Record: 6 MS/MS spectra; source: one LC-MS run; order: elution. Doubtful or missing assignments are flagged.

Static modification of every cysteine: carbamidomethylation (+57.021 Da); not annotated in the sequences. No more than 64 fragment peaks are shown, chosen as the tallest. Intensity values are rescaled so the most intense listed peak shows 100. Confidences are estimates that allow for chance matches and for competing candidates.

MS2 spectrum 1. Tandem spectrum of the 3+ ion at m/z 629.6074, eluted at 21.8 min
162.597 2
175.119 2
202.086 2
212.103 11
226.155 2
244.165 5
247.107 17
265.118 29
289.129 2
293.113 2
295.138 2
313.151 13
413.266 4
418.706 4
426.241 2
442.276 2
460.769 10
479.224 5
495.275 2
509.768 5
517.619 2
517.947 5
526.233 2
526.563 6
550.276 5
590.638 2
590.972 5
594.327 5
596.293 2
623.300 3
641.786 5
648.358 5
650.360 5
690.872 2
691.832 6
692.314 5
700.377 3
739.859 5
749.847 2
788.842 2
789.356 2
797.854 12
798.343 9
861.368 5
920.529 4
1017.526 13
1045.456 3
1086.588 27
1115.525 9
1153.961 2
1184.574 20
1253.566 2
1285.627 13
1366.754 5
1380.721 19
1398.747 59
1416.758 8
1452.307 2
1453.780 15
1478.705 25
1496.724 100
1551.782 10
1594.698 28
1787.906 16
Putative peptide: EYPNTPS[Phospho]PS[Phospho]PERKPK
P(correct): 90%
Also possible: none
Mods: phosphorylation on S7 and phosphorylation on S9 | Calculated monoisotopic mass: 1885.8013 Da | Cleavages seen: 4 of 14
Matched peaks:
* 226.155 = y2-H2O
* 244.165 = y2
* 265.118 = a2
* 293.113 = b2
* 295.138 = internal PNT-H2O
* 313.151 = internal PNT
* 460.769 = y8-H3PO4++
* 641.786 = y10++
* 692.314 = y11++
* 788.842 = y13-H2O++
* 797.854 = y13++
* 920.529 = y8-H3PO4
* 1184.574 = y10-H3PO4
* 1285.627 = y11-H3PO4
* 1496.724 = y13-H3PO4
* 1594.698 = y13

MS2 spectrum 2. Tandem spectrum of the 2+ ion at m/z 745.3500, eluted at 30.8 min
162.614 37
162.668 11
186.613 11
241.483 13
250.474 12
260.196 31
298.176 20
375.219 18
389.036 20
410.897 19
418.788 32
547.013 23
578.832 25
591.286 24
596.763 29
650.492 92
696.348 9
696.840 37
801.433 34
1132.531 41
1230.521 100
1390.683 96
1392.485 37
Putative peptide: TPVSHS[Phospho]PETVDIK
P(correct): 75%
Also possible: TPVS[Phospho]HSPETVDIK [10%]
Matched peaks for the leading candidate:
* 260.196 = y2
* 298.176 = b3
* 375.219 = y3
* 591.286 = b6-H3PO4
* 596.763 = y10++
* 801.433 = y7
* 1132.531 = b11-H3PO4

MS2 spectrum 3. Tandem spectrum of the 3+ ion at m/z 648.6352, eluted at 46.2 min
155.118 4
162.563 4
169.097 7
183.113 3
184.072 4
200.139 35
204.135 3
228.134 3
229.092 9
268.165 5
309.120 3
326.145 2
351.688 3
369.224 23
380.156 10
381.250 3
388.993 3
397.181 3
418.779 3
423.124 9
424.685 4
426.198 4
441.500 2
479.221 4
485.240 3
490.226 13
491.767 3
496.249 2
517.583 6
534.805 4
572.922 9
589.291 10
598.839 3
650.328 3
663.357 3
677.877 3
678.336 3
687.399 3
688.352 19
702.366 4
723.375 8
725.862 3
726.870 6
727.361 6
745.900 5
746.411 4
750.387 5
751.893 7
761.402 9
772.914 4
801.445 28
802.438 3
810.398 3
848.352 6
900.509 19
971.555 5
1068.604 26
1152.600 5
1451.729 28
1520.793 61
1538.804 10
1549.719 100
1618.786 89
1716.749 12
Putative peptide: NIPS[Phospho]PHRLTPQSS[Phospho]PPR
P(correct): 70%
Also possible: NIPS[Phospho]PHRLTPQS[Phospho]SPPR [20%]
Matched peaks for the leading candidate:
* 200.139 = a2
* 228.134 = b2
* 369.224 = y3
* 424.685 = y7++
* 572.922 = y14+++
* 677.877 = y12-H3PO4++
* 678.336 = y11++
* 726.870 = y12++
* 750.387 = y7-H3PO4
* 848.352 = y7
* 1618.786 = y14-H3PO4
* 1716.749 = y14

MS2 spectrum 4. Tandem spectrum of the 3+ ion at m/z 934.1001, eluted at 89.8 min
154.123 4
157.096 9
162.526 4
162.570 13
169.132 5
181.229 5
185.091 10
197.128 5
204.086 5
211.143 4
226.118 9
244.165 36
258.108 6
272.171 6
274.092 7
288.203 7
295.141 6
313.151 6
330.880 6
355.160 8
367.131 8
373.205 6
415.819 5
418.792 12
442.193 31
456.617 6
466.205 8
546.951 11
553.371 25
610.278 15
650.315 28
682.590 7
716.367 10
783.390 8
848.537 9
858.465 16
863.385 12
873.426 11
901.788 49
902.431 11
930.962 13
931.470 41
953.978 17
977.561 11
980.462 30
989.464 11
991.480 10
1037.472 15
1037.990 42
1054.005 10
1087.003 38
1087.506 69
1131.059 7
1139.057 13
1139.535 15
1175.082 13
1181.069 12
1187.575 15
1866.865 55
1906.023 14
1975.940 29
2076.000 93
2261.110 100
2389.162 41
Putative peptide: SPQESVVDMSPVESFRS[Phospho]PSKEELR
P(correct): 40%
Also possible: SPQESVVDMS[Phospho]PVESFRSPSKEELR [40%]; SPQESVVDMSPVES[Phospho]FRSPSKEELR [10%]
Matched peaks for the leading candidate:
* 157.096 = a2
* 185.091 = b2
* 288.203 = y2
* 295.141 = b3-H2O
* 313.151 = b3
* 355.160 = internal PQE
* 442.193 = b4
* 610.278 = b6-H2O
* 858.465 = y7
* 930.962 = y16-H3PO4++
* 1037.472 = y17++
* 1087.003 = y18++
* 1087.506 = y18++ 13C
* 1131.059 = y20-H3PO4++
* 1975.940 = y17-H3PO4
* 2261.110 = y20-H3PO4

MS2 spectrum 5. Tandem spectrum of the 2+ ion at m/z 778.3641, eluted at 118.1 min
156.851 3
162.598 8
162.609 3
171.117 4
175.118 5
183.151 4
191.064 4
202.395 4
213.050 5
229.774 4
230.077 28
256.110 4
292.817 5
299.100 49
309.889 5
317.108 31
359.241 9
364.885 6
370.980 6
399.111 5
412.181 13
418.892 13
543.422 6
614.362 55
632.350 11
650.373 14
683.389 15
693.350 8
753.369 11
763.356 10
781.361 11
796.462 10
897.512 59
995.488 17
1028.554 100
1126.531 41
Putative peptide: NDSIMTLS[Phospho]PSAALR
P(correct): 99%
Also possible: none
Mods: phosphorylation on S8 | Calculated monoisotopic mass: 1554.7113 Da | Cleavages seen: 8 of 13
Matched peaks:
* 175.118 = y1
* 213.050 = b2-NH3
* 230.077 = b2
* 299.100 = b3-H2O
* 317.108 = b3
* 359.241 = y3
* 412.181 = b4-H2O
* 614.362 = y6
* 683.389 = y7-H3PO4
* 763.356 = y7-H2O
* 781.361 = y7
* 796.462 = y8-H3PO4
* 897.512 = y9-H3PO4
* 995.488 = y9
* 1028.554 = y10-H3PO4
* 1126.531 = y10

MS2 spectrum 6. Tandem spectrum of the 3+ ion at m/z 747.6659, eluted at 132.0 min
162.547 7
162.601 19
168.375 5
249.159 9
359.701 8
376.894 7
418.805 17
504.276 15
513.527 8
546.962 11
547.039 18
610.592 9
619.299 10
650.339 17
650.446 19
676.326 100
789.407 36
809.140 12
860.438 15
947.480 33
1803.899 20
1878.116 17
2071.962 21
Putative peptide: YLLS[Phospho]RS[Phospho]IDGESALGDTLDR
P(correct): 45%
Also possible: Y[Phospho]LLSRS[Phospho]IDGESALGDTLDR [20%]; Y[Phospho]LLS[Phospho]RSIDGESALGDTLDR [20%]
Matched peaks for the leading candidate:
* 249.159 = a2
* 504.276 = y4
* 619.299 = y5
* 676.326 = y6
* 789.407 = y7
* 860.438 = y8
* 947.480 = y9

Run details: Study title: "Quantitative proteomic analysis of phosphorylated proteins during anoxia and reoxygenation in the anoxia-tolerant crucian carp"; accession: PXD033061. The sample was taken from Carassius carassius. Sample details: material: brain; extract: phosphopeptides (TiO2 enrichment). The proteins had been digested by trypsin. Analysis was carried out on Q Exactive.